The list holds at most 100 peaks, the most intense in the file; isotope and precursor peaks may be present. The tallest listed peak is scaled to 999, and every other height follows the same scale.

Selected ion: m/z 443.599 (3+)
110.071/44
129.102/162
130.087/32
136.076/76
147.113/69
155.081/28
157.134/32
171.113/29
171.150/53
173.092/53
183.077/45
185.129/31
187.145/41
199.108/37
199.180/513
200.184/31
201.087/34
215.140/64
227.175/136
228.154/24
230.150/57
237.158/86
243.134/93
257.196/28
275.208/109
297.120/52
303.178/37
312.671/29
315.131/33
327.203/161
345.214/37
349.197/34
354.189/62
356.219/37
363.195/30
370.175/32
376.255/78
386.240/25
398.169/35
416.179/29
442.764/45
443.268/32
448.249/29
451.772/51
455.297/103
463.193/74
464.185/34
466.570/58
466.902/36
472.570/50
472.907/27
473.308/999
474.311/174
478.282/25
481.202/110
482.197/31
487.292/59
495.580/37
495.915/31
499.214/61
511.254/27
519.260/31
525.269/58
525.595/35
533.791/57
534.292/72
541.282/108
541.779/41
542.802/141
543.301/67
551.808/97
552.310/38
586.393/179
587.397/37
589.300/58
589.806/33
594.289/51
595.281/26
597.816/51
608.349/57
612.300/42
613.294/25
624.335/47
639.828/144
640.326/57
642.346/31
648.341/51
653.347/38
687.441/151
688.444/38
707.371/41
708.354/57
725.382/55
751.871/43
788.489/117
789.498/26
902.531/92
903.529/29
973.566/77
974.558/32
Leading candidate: LIEANTTIPTKK
Estimated confidence: secure
Modified residues: none
Formula: C59H105N15O19
Share of listed intensity explained: 66%
Backbone bonds with an ion: 11 of 11
Protein: Chaperone protein DnaK (dnaK, F0RAD4)
Position in protein: 405-416
Species: Cellulophaga lytica
Precursor neutral mass: 1327.775 Da
Fragment assignments:
ion	m/z
y1	147.113
y2	275.208
y3	376.255
y4	473.308
y4++	237.158
y5	586.393
y6	687.441
y7	788.489
y8	902.531
y8++	451.772
y9	973.566
y9++	487.292
y10++	551.808
y11++	608.349
b2	227.175
b3	356.219
b6	642.346
y1-H2O	129.102
y1-NH3	130.087
y2-H2O	257.196
y4-H2O	455.297
y4-H2O++	228.154
y9-H2O++	478.282
y10-H2O++	542.802
b6-H2O	624.335
b7-H2O	725.382
a2	199.180
int. PT-CO	171.113
int. EA-CO	173.092
int. EA-H2O	183.077
int. TI-CO	187.145
int. PT	199.108
int. EA	201.087
int. TI	215.140
int. TK	230.150
int. IE	243.134
int. EAN-H2O	297.120
int. EAN	315.131
int. PTK	327.203
int. EANT	416.179
a2 isotope	200.184
y4 isotope	474.311
y10-H2O++ isotope	543.301
y10++ isotope	552.310
y5 isotope	587.397
y6 isotope	688.444
y7 isotope	789.498
y8 isotope	903.529

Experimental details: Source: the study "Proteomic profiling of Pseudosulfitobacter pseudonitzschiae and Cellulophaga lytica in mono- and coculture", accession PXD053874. Organisms in this study: Cellulophaga lytica and Pseudosulfitobacter pseudonitzschiae. Experimental condition: material: cells from agar colonies; medium: RMAR agar (1.2% agar). Protein cleavage by trypsin. Instrument used: Orbitrap Exploris 480. Fragmentation used: HCD.